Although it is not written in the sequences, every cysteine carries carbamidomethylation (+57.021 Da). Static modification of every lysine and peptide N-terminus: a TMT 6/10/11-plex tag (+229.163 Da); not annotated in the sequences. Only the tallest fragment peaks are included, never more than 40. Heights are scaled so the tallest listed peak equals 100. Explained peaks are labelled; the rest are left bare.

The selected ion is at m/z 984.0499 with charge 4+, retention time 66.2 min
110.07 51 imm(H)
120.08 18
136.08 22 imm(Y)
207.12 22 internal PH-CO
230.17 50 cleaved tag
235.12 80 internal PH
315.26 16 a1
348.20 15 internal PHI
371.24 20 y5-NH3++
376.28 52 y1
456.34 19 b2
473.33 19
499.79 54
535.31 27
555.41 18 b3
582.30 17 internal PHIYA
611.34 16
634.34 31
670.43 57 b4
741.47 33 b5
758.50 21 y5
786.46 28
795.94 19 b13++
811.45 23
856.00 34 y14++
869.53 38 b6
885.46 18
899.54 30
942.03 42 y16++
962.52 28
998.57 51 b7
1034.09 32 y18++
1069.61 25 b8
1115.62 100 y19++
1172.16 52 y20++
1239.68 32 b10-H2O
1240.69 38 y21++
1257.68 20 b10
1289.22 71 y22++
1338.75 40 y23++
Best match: IIVDAQEATSVPHIYAIGDVAEGRPELTPTAIK [secure]
Modified residues: only the fixed ones | Chemical formula: C171[13C]8H292N42[15N]2O54 | Monoisotopic mass: 3932.1665 Da | Precursor error: +1.0 ppm | Explained intensity: 79% | Bond coverage: 17 of 32 | Protein's organism: Mus musculus

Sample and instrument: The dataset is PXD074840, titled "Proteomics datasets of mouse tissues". The specimen is from Mus musculus. Sample conditions: strain: C57BL/6N; sex: male and female mixed in TMT set. Digestion of the proteins employed trypsin. For these measurements the instrument was Orbitrap Exploris 240 and fragmentation was done by HCD.